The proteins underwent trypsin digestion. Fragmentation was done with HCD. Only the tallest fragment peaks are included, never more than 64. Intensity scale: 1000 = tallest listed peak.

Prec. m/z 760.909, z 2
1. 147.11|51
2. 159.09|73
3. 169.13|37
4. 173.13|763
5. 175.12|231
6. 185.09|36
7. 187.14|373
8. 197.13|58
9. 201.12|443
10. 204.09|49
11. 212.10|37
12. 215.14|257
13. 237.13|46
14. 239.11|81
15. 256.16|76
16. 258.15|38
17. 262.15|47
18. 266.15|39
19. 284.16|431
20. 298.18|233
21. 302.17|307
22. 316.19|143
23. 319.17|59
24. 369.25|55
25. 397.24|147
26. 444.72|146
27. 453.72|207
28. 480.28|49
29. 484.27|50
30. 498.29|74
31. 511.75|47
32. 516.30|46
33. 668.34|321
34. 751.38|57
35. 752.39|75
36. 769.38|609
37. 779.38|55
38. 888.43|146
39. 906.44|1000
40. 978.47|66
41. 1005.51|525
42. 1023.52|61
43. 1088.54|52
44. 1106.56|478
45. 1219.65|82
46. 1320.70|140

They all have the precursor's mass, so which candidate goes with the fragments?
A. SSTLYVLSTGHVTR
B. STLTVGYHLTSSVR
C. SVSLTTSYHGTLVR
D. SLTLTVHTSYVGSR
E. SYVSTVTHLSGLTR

Option D.

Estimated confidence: near certain
Assigned peaks: 173.13 [a2], 175.12 [y1], 187.14 [internal-LT-CO], 197.13 [internal-LT-H2O], 201.12 [b2], 215.14 [internal-LT], 237.13 [internal-VH], 239.11 [internal-HT], 262.15 [y2], 284.16 [b3-H2O], 298.18 [internal-TLT-H2O], 302.17 [b3], 316.19 [internal-TLT], 319.17 [y3], 397.24 [b4-H2O], 444.72 [y8-H2O++], 453.72 [y8++], 498.29 [b5-H2O], 516.30 [b5], 668.34 [y6], 751.38 [y7-H2O], 752.39 [precursor-NH3++], 769.38 [y7], 888.43 [y8-H2O], 906.44 [y8], 1005.51 [y9], 1088.54 [y10-H2O], 1106.56 [y10], 1219.65 [y11], 1320.70 [y12]